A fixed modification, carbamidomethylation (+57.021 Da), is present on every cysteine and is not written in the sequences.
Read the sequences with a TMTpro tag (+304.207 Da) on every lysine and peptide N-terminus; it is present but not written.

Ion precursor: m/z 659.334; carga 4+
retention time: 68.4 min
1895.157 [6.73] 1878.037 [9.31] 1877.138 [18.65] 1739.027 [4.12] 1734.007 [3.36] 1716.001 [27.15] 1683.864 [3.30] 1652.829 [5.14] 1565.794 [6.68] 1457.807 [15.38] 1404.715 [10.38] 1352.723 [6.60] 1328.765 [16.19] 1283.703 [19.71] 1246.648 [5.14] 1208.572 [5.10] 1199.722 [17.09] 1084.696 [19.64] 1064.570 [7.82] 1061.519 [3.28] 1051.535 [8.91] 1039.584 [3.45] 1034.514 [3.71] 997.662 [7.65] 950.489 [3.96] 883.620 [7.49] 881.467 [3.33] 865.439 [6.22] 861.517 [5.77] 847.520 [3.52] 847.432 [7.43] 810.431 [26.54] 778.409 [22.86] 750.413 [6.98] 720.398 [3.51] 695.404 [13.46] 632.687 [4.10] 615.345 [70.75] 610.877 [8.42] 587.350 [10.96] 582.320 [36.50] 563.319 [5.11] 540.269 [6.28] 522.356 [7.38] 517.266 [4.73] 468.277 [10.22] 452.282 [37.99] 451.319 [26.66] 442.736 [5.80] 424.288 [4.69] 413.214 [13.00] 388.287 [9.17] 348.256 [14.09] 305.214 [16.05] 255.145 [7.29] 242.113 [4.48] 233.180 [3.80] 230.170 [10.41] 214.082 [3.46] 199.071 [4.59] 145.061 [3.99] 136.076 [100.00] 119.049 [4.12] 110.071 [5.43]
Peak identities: immonium Y = 136.076 | tag ion = 305.214 | y(1) = 451.319 | b(1) = 468.277 | b(2) = 582.320 | b(3) = 695.404 | y(7)-H2O++ = 720.398 | b(4) = 810.431 | b(5) = 881.467 | y(2) = 883.620 | b(6)-H3PO4 = 950.489 | y(3) = 997.662 | y(4) = 1084.696 | y(5) = 1199.722 | b(8)-H3PO4 = 1208.572 | y(6) = 1328.765 | y(7) = 1457.807
Best candidate: YNLDAS[Phospho]EEEDSNKK, 0.99
Theoretical neutral mass: 2633.3043 Da; Explained intensity: 42%; Backbone bonds with an ion: 12 of 13; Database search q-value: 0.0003

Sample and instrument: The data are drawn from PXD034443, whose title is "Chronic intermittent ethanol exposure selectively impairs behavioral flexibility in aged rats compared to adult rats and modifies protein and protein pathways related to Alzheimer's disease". The origin of the sample is Rattus norvegicus. Enzymatic digestion was performed using trypsin. Spectra were acquired on Q Exactive HF.